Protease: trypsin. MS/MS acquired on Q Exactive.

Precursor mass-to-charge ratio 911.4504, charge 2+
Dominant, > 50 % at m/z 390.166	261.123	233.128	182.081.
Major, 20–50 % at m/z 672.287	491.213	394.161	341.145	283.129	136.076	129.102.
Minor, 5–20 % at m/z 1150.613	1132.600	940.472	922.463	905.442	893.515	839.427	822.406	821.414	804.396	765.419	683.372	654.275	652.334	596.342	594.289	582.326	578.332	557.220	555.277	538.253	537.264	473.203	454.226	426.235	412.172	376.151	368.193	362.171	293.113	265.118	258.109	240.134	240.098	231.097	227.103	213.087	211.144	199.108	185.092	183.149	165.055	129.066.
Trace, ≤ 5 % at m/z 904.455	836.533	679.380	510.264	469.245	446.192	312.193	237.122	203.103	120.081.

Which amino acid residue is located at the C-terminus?
Tyrosine, symbol Y.

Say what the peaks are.
y1 = 182.081; y2 = 283.129; y3 = 412.172; y5 = 672.287; b2 = 258.109; b7 = 839.427; b8 = 940.472; b10 = 1150.613; y2-H2O = 265.118; y3-H2O = 394.161; y4-H2O = 557.220; y5-H2O = 654.275; b2-H2O = 240.098; b3-H2O = 368.193; b5-H2O = 594.289; b7-H2O = 821.414; b7-NH3 = 822.406; b8-H2O = 922.463; b9-H2O(2+) = 510.264; b10-H2O = 1132.600; internal-ITP = 312.193; internal-PEN = 341.145; internal-PYE = 390.166; internal-NITP = 426.235; internal-PYET = 491.213; internal-PENIT = 555.277; internal-PENITP = 652.334; imm(Y) = 136.076

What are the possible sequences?
#1 EQKPENITPIPYETY, very high

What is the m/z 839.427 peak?
At m/z 839.427: b7, corresponding to the first 7 residues (EQKPENI), charge 1+.

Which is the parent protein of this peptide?
60S ribosomal protein L21-A (AA0117_g11844, A0A177E366, Alternaria alternata), residues 145 to 159.

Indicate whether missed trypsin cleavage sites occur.
There are none.